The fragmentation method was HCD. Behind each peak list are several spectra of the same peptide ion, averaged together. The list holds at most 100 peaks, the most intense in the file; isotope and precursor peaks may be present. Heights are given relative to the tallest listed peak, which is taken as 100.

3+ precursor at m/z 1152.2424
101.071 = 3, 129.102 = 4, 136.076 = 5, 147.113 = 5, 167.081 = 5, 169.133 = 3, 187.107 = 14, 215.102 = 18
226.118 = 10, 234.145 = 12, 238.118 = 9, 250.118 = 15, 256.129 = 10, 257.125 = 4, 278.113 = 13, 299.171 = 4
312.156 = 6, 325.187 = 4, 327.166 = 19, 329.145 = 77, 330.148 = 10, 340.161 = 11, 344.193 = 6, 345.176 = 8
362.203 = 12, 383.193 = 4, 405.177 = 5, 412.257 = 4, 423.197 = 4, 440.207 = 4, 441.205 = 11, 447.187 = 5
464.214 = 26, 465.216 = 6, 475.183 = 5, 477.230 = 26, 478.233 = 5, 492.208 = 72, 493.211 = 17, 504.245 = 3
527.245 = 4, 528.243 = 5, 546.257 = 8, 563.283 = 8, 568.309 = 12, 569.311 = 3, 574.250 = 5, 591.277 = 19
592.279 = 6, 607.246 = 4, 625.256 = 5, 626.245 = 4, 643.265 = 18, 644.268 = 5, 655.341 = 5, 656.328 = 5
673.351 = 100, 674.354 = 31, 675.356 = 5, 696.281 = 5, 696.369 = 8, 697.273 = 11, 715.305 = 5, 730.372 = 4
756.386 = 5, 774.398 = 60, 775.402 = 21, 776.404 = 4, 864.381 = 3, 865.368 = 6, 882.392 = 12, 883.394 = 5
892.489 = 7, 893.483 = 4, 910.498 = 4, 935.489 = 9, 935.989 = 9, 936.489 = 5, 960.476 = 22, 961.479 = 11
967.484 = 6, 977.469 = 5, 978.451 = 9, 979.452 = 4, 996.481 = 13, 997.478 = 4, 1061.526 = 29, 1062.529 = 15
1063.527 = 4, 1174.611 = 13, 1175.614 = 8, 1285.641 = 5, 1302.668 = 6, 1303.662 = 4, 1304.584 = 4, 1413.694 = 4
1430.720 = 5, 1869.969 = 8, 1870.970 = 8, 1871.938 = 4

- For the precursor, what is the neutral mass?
  Subtract 1.00728 from the m/z and multiply the result by 3: 3453.705 Da.

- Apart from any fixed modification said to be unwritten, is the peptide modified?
  No reportable modification.

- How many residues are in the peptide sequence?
  It has 32 residues.

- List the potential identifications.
  1) DVNYVPQNTSDAPAIPSAALQQLTWTPVDQSK (confident, 99%)

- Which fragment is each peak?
  Q immonium at 101.071, y1-H2O at 129.102, Y immonium at 136.076, y1 at 147.113, a2 at 187.107, b2 at 215.102, internal PQ at 226.118, y2 at 234.145, internal PSA-H2O at 238.118, internal NY-CO at 250.118, internal PSA at 256.129, internal QQ at 257.125, internal NY at 278.113, internal PVD at 312.156, internal VPQ at 325.187, internal PSAA at 327.166, b3 at 329.145, b3 isotope at 330.148, internal PQN at 340.161, y3-H2O at 344.193, y3-NH3 at 345.176, y3 at 362.203, internal PVDQ at 440.207, internal PQNT at 441.205, a4 at 464.214, a4 isotope at 465.216, b4-NH3 at 475.183, y4 at 477.230, y4 isotope at 478.233, b4 at 492.208, b4 isotope at 493.211, internal PVDQS at 527.245, internal PQNTS at 528.243, a5 at 563.283, internal PSAALQ at 568.309, internal PSAALQ isotope at 569.311, b5-NH3 at 574.250, b5 at 591.277, b5 isotope at 592.279, internal PQNTSD at 643.265, internal PQNTSD isotope at 644.268, y6-H2O at 655.341, y6-NH3 at 656.328, y6 at 673.351, y6 isotope at 674.354, y6 2nd isotope at 675.356, y7-H2O at 756.386, y7 at 774.398, y7 isotope at 775.402, y7 2nd isotope at 776.404, y17 2+ at 935.489, y17 2+ isotope at 935.989, y17 2+ 2nd isotope at 936.489, y8 at 960.476, y8 isotope at 961.479, y9 at 1061.526, y9 isotope at 1062.529, y9 2nd isotope at 1063.527, y10 at 1174.611, y10 isotope at 1175.614, y11-NH3 at 1285.641, y11 at 1302.668, y11 isotope at 1303.662, b12 at 1304.584, y12-NH3 at 1413.694, y12 at 1430.720, y17 at 1869.969, y17 isotope at 1870.970

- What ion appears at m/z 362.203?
  The signal at m/z 362.203 corresponds to y3, namely the last 3 residues (QSK), charge 1+.

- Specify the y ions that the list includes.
  y1, y2, y3, y4, y6, y7, y8, y9, y10, y11, y12 and y17.

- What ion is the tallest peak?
  At m/z 673.351 the ion is y6, which denotes the last 6 residues (PVDQSK), charge 1+.